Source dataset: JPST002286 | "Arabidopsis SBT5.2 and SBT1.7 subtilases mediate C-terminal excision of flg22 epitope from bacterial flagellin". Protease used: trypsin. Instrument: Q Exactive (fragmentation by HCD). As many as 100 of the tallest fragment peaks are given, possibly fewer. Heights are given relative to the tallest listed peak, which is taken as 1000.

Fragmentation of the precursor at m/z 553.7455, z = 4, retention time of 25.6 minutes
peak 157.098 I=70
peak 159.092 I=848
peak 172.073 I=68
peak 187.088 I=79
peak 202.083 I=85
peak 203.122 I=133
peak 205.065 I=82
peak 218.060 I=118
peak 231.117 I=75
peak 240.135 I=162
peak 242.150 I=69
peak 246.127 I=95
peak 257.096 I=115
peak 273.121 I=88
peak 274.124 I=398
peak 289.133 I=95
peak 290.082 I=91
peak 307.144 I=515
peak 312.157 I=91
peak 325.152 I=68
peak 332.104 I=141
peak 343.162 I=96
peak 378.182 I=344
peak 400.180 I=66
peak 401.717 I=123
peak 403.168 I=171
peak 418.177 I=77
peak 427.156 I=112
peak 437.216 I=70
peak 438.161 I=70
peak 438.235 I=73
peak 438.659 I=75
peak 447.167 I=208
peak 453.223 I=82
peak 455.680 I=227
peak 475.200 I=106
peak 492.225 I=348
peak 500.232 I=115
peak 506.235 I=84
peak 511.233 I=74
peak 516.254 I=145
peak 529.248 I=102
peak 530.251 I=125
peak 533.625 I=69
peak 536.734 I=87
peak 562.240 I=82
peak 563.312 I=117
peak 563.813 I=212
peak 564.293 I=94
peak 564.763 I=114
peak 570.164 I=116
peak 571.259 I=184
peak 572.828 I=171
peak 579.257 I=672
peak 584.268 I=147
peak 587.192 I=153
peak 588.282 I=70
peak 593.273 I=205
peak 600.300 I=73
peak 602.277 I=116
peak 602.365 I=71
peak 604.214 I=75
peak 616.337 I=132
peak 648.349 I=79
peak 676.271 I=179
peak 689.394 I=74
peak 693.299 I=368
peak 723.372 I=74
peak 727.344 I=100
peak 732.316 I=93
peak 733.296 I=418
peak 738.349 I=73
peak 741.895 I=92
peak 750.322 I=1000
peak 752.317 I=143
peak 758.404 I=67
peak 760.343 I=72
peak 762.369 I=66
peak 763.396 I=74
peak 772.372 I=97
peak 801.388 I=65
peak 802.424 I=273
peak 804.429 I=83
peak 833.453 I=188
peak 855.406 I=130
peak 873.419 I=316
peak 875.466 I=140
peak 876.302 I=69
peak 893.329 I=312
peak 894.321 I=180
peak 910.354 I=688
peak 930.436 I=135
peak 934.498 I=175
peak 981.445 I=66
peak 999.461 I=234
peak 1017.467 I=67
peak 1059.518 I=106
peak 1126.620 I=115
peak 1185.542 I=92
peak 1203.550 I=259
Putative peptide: LC[Carbamidomethyl]EKPSGTWSGVC[Carbamidomethyl]GNSNAC[Carbamidomethyl]K
ID confidence: firm, 99%
Mods: carbamidomethylation on C2, carbamidomethylation on C13 and carbamidomethylation on C19
Chemical formula: C89H142N28O32S3
Calculated mass: 2210.9507 Da
Precursor mass error: +1.0 ppm
Intensity explained: 59%
Backbone bonds with an ion: 13 of 19
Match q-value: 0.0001
Observed mass: 2210.953 Da
Order taken from the database: L1-C2, K4-G7, S10-G11, C19-K20
Interpreted peaks:
| m/z | ion |
|---|---|
| 157.098 | int(GV) |
| 159.092 | imm(W) |
| 172.073 | int(GN) |
| 202.083 | int(NS) |
| 218.060 | int(C[Carbamidomethyl]G) |
| 246.127 | a2 |
| 273.121 | int(SNA) |
| 274.124 | b2 |
| 289.133 | y2-H2O |
| 290.082 | int(C[Carbamidomethyl]E) |
| 307.144 | y2 |
| 332.104 | int(C[Carbamidomethyl]GN) |
| 343.162 | int(PSGT) |
| 378.182 | y3 |
| 403.168 | b3 |
| 418.177 | int(C[Carbamidomethyl]EK) |
| 437.216 | b8++ |
| 447.167 | y8-NH3++ |
| 455.680 | y8++ |
| 475.200 | y4-NH3 |
| 492.225 | y4 |
| 530.251 | b9++ |
| 564.763 | b10-H2O++ |
| 579.257 | y5 |
| 593.273 | b11-H2O++ |
| 602.277 | b11++ |
| 676.271 | y6-NH3 |
| 693.299 | y6 |
| 732.316 | y7-H2O |
| 733.296 | y7-NH3 |
| 750.322 | y7 |
| 760.343 | b14++ |
| 772.372 | b7 |
| 855.406 | b8-H2O |
| 873.419 | b8 |
| 893.329 | y8-NH3 |
| 910.354 | y8 |
| 1185.542 | b11-H2O |
| 1203.550 | b11 |